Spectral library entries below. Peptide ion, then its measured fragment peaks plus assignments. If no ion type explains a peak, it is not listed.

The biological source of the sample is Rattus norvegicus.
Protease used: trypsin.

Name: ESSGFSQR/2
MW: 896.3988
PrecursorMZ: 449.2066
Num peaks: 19
102.055 24 a1+
117.066 8 int. SG-CO
120.081 90 immonium F
127.050 4 int. SG-H2O
145.061 8 int. SG
158.092 10 y1-NH3+
175.119 47 y1+
189.087 25 a2+
199.071 23 b2-H2O+
216.098 12 int. SQ
286.103 4 b3-H2O+
286.151 9 y2-NH3+
303.178 17 y2+
373.182 15 y3-NH3+
390.209 100 y3+
537.277 32 y4+
594.299 50 y5+
681.330 43 y6+
768.363 12 y7+
ID confidence: 0.99

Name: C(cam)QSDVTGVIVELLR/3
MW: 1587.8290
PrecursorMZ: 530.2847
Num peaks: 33
101.071 8 immonium Q
112.087 6 immonium R-NH3
133.043 22 a1+
158.092 16 y1-NH3+
159.077 7 int. TG
175.119 66 y1+
185.165 31 int. VI-CO
199.180 8 int. LL-CO
201.123 17 int. VT
213.160 17 int. VI
215.139 10 int. EL-CO
227.175 9 int. LL
229.118 28 int. VE
243.134 8 int. EL
258.145 8 int. VTG
271.176 27 y2-NH3+
272.070 7 b2-NH3+
288.204 14 y2+
289.097 30 b2+
342.202 25 int. IVE
376.129 8 b3+
384.261 13 y3-NH3+
401.288 38 y3+
455.289 5 int. IVEL
473.145 11 b4-H2O+
474.131 8 b4-NH3+
491.156 30 b4+
590.224 7 b5+
629.398 100 y5+
730.284 7 b7-H2O+
742.482 54 y6+
748.290 17 b7+
898.572 8 y8+
ID confidence: 0.99

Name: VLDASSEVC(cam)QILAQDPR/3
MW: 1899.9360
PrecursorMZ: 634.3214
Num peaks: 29
101.071 7 immonium Q
102.055 4 immonium E
112.087 2 immonium R-NH3
133.043 12 immonium C(cam)
158.092 3 y1-NH3+
159.076 3 int. AS
175.119 18 y1+
185.165 16 a2+
187.071 2 int. DA
199.180 3 int. IL-CO
201.123 3 int. LD-CO
213.160 6 b2+
217.082 2 int. SE
227.175 2 int. IL
229.118 3 int. LD
254.161 2 y2-H2O+
255.145 6 y2-NH3+
272.172 100 y2+
274.104 2 int. DAS
289.096 8 int. C(cam)Q
315.130 2 int. AQD
328.187 5 b3+
403.183 2 int. SSEV
515.258 2 y4+
586.295 9 y5+
684.320 2 b7-H2O+
699.378 13 y6+
702.329 4 b7+
812.463 5 y7+
ID confidence: 0.99

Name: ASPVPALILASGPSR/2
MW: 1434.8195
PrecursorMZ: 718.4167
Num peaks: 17
131.082 5 a2+
141.066 5 b2-H2O+
159.076 8 b2+
175.119 14 y1+
238.119 31 b3-H2O+
256.129 18 b3+
282.181 30 int. PAL
294.181 7 int. PVP
395.265 14 int. PALI
416.224 6 y4+
503.256 10 y5+
574.295 21 y6+
687.377 29 y7+
800.462 22 y8+
913.548 13 y9+
984.578 7 y10+
1081.635 100 y11+
ID confidence: 0.99

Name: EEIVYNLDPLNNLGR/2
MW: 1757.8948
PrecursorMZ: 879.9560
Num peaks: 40
102.055 6 a1+
136.076 21 immonium Y
171.113 3 int. LG
175.119 9 y1+
185.165 5 int. IV-CO
200.139 2 int. NL-CO
213.087 5 int. DP
213.160 4 int. IV
228.134 4 int. NL
231.098 15 a2+
232.141 5 y2+
235.144 4 int. VY-CO
241.082 15 b2-H2O+
243.134 2 int. EI
259.092 62 b2+
263.139 3 int. VY
278.114 7 int. YN
325.187 3 int. PLN
326.171 9 int. LDP
345.223 3 y3+
354.166 15 b3-H2O+
372.177 22 b3+
377.182 3 int. VYN
391.197 3 int. YNL
439.231 2 int. PLNN
453.234 4 b4-H2O+
459.268 4 y4+
471.246 2 b4+
552.316 3 int. PLNNL
556.283 2 y5-NH3+
573.310 4 y5+
766.422 6 y7-NH3+
783.447 100 y7+
898.474 13 y8+
1011.556 7 y9+
1108.577 2 y10-NH3+
1125.601 13 y10+
1271.637 2 y11-NH3+
1288.664 15 y11+
1387.736 4 y12+
ID confidence: 0.99

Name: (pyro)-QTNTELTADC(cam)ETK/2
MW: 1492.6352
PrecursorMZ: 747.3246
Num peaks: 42
101.072 9 immonium Q
102.055 6 immonium E
129.102 18 y1-H2O+
130.086 12 y1-NH3+
133.043 15 immonium C(cam)
147.113 17 y1+
173.092 6 int. TA
185.092 11 a2+
188.103 7 int. TN-CO
195.077 8 b2-H2O+
198.087 27 int. TN-H2O
203.103 6 int. TE-CO
213.087 35 b2+
215.139 10 int. LT
216.098 14 int. TN
230.150 7 y2-H2O+
231.098 14 int. TE
248.160 31 y2+
276.065 9 int. DC(cam)
288.119 7 int. TAD
290.080 11 int. C(cam)E
309.120 16 b3-H2O+
327.130 18 b3+
347.102 7 int. ADC(cam)
359.193 16 y3-H2O+
377.203 7 y3+
391.128 8 int. C(cam)ET
400.183 7 a4+
405.107 6 int. DC(cam)E
410.167 100 b4-H2O+
428.178 35 b4+
537.234 35 y4+
539.210 28 b5-H2O+
540.195 6 b5-NH3+
557.221 7 b5+
652.259 21 y5+
723.298 30 y6+
824.345 51 y7+
919.414 5 y8-H2O+
937.429 36 y8+
1048.460 5 y9-H2O+
1066.473 9 y9+
ID confidence: 0.99